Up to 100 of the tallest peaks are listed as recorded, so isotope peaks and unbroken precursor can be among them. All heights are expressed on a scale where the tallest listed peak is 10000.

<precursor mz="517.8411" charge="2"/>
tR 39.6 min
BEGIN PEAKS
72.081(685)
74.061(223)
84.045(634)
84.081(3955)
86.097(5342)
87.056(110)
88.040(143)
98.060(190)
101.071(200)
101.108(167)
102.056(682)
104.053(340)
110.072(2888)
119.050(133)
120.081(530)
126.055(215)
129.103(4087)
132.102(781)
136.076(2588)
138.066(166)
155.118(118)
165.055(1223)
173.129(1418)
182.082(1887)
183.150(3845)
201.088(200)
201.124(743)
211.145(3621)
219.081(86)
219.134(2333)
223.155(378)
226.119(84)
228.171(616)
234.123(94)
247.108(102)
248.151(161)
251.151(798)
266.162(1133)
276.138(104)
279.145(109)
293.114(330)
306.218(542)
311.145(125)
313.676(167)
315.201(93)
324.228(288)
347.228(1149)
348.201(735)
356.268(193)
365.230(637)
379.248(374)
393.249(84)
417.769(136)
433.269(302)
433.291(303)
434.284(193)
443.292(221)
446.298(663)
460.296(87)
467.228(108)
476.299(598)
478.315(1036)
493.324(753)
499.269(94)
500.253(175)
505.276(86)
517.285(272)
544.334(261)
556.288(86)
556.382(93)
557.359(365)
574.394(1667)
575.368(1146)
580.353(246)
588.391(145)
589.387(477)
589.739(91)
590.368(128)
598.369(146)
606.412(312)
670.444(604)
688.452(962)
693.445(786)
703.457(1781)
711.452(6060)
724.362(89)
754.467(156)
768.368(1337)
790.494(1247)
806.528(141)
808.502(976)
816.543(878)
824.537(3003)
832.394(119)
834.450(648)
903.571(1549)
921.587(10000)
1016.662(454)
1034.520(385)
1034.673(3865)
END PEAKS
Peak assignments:
| m/z | ion |
|---|---|
| 132.102 | y1 +L |
| 219.134 | y2 +S |
| 347.228 | y3 +K |
| 446.298 | y4 +V |
| 574.394 | y5 +K |
| 711.452 | y6 +H |
| 824.537 | y7 +L |
| 921.587 | y8 +P |
| 211.145 | b2 +LP |
| 324.228 | b3 +L |
| 589.387 | b5 +HK |
| 688.452 | b6 +V |
| 816.543 | b7 +K |
| 903.571 | b8 +S |
| 201.124 | y2-H2O |
| 556.382 | y5-H2O |
| 693.445 | y6-H2O |
| 806.528 | y7-H2O |
| 306.218 | b3-H2O |
| 670.444 | b6-H2O |
| 443.292 | b8-H2O++ |
| 183.150 | a2 |
| 1034.673 | p |
| 223.155 | int. LH-CO |
| 228.171 | int. KV |
| 251.151 | int. LH |
| 266.162 | int. HK |
| 315.201 | int. VKS |
| 348.201 | int. PLH |
| 356.268 | int. KVK |
| 365.230 | int. HKV |
| 379.248 | int. LHK |
| 476.299 | int. PLHK |
| 478.315 | int. LHKV |
| 493.324 | int. HKVK |
| 575.368 | int. PLHKV |
| 703.457 | int. PLHKVK |
| 72.081 | imm(V) |
| 84.081 | imm(K-NH3) |
| 86.097 | imm(L/I) |
| 101.108 | imm(K) |
| 110.072 | imm(H) |
First choice: LPLHKVKSL, 99%
Chemical formula: C49H87N13O11; Precursor mass error: +2.7 ppm; Cleavages seen: 8 of 8; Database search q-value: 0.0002; Residues the ladder does not order: none

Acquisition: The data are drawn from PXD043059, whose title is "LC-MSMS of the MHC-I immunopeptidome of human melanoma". Sampled organism(s): Homo sapiens. Conditions of this sample: extract: MHC class I immunoprecipitated peptides. No protease was added before measurement. Acquisition instrument: orbitrap.